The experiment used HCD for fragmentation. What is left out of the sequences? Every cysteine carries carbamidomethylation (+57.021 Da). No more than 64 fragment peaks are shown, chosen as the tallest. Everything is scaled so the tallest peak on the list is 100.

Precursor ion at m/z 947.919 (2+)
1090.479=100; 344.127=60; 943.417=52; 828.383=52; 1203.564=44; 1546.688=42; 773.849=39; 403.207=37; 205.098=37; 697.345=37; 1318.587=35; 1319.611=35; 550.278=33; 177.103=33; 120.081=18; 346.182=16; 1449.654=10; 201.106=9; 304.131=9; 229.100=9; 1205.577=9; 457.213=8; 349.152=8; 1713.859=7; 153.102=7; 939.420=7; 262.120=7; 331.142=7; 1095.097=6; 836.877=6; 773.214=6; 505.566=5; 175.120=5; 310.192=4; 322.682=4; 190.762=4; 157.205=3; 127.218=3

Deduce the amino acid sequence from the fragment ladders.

Neutral precursor mass: 1893.823 Da, from m/z 947.919 at charge 2+.

y ions, from the C-terminus, starting at water plus a proton (19.018):
y1 175.120: +156.102 = R
y 346.182: +171.062 = a gap that could be G + N
y 403.207: +57.025 = G
y 550.278: +147.071 = F
y 697.345: +147.067 = F
y 828.383: +131.038 = M
y 943.417: +115.034 = D
y 1090.479: +147.062 = F
y 1203.564: +113.085 = L/I
y 1318.587: +115.023 = D
y 1546.688: +228.101 = a gap that could be D + L/I, or E + V, or M + P, or N + N
Mass difference, last y ion to MH+: 348.14 = a gap (residues unknown)

b-ion series, N-terminus onward, starting at 1.007 (a proton):
b2 205.098: +204.091 = a gap that could be F + G
b3 262.120: +57.022 = G
b4 349.152: +87.032 = S

So far the sequence reads [gap 204.091]GS[gap 228.101]DLFDMFFG[gap 171.062]R, with masses in place of the unread parts. L = Leu or Ile.

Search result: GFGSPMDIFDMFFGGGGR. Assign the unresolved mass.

204.091 = GF (calculated 204.090)
228.101 = PM (calculated 228.093)
171.062 = GGG (calculated 171.064)
The whole peptide comes to 1893.818 Da, against 1893.823 measured.

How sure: confident
Peak labels: 175.120 is y1 +R; 346.182 is y4 +GGG; 403.207 is y5 +G; 550.278 is y6 +F; 697.345 is y7 +F; 828.383 is y8 +M; 943.417 is y9 +D; 1090.479 is y10 +F; 1203.564 is y11 +I; 1318.587 is y12 +D; 1546.688 is y14 +PM; 773.849 is y14²⁺; 205.098 is b2 +GF; 262.120 is b3 +G; 349.152 is b4 +S; 836.877 is y16-H2O²⁺; 331.142 is b4-H2O; 177.103 is a2; 201.106 is int. PM-CO; 229.100 is int. PM; 344.127 is int. PMD; 457.213 is int. PMDI; 120.081 is imm(F)